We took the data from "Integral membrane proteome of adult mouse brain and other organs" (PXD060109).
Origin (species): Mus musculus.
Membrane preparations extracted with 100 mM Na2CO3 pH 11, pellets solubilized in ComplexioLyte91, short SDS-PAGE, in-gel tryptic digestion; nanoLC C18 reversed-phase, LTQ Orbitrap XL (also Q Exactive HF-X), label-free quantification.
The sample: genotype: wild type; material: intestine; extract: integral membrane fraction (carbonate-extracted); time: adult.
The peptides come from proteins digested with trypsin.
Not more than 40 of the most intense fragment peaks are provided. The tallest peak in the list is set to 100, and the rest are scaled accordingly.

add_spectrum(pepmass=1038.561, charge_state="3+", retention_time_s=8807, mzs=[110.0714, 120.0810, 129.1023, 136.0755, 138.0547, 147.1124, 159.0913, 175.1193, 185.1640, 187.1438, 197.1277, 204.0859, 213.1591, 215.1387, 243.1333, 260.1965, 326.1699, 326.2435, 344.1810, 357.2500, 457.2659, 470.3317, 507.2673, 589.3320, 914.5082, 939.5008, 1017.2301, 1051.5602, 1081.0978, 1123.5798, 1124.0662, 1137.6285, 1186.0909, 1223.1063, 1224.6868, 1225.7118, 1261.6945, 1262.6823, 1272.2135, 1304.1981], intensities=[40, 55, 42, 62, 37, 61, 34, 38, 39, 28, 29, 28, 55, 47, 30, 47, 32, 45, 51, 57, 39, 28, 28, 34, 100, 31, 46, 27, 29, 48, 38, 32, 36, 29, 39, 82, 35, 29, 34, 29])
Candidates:
- AVQHAM[Oxidation]SVIGFSEEEIRQ[Deamidated]VLEVTALVLK, low, 50%
Marked peaks: 110.0714: imm. H, 120.0810: imm. F, 129.1023: y1-H2O, 147.1124: y1, 260.1965: y2, 326.2435: internal LVL, 507.2673: b5, 1081.0978: y19(2+), 1137.6285: y20(2+), 1186.0909: b21(2+), 1304.1981: y23(2+)